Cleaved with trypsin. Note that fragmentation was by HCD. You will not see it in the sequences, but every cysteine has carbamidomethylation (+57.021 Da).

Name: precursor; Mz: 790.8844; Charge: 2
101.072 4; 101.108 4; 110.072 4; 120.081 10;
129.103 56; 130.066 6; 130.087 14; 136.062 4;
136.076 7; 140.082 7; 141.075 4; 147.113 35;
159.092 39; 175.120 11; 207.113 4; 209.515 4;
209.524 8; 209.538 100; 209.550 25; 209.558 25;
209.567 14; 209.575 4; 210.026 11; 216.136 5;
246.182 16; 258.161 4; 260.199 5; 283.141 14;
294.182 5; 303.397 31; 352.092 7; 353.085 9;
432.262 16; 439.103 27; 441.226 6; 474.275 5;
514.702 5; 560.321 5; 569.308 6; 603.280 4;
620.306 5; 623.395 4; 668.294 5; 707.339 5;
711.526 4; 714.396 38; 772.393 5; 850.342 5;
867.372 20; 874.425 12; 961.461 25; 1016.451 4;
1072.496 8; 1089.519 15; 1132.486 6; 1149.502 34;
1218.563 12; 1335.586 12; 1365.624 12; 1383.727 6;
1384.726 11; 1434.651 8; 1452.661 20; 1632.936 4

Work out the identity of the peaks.
147.113 y1+ | 246.182 y2+ | 432.262 y3+ | 560.321 y4+ | 714.396 y6+ | 874.425 y7+ | 961.461 y8+ | 1089.519 y9+ | 1218.563 y10+ | 1365.624 y11+ | 1452.661 y12+ | 216.136 b2+ | 620.306 b5+ | 707.339 b6+ | 867.372 b7+ | 1149.502 b10+ | 1335.586 b11+ | 668.294 b11++ | 1434.651 b12+ | 129.103 y1-H2O+ | 130.087 y1-NH3+ | 1072.496 y9-NH3+ | 603.280 b5-NH3+ | 850.342 b7-NH3+ | 1132.486 b10-NH3+ | 101.108 a1+ | 283.141 internal PGQ | 101.072 imm(Q) | 120.081 imm(F) | 159.092 imm(W)

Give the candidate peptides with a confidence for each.
KSFEQSCPGQWVK (99%)

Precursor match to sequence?
m/z calculated: 790.8799. Resulting error: +5.6 ppm.